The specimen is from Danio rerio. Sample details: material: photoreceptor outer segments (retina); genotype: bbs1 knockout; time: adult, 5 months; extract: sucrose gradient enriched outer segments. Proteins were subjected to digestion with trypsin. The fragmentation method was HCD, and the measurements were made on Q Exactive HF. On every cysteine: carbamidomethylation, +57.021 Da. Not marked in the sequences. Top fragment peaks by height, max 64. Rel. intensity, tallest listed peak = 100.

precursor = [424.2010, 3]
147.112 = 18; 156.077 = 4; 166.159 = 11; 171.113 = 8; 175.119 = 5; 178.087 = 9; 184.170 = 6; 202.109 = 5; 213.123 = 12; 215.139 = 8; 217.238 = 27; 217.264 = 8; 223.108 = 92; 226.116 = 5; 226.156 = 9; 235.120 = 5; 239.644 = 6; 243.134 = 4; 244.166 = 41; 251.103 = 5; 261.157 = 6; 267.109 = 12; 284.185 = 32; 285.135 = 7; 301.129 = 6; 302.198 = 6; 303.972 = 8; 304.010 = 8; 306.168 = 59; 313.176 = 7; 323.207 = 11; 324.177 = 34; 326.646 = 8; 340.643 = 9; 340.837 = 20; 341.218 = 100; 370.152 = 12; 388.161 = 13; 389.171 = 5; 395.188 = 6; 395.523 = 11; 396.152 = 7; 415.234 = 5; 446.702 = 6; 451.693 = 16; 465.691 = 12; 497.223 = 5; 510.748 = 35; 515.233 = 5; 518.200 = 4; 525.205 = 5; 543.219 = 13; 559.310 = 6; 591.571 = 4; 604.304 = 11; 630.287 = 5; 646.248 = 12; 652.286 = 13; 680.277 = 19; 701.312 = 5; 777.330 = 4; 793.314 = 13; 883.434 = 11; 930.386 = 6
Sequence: SYHEEFHPPK (confidence 0.99)
PTMs: none
Formula: C59H79N15O17
Monoisotopic mass: 1269.5778 Da
Intensity explained: 54%
Cleavages seen: 8 of 9
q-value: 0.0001
Measured neutral mass: 1269.581 Da
Residues whose order the peaks leave open: none
Labelled peaks:
y1: 147.112
y2: 244.166
y3: 341.218
y3^2+: 171.113
y4^2+: 239.644
y5^2+: 313.176
y7: 883.434
y8^2+: 510.748
y8^3+: 340.837
y9^3+: 395.188
b2: 251.103
b3: 388.161
b5: 646.248
b6: 793.314
b7^2+: 465.691
y2-H2O: 226.156
y3-H2O: 323.207
b3-H2O: 370.152
a2: 223.108
HP internal: 235.120
HE internal: 267.109
FH internal: 285.135
YH internal: 301.129
HEE internal: 396.152
HEEF internal: 543.219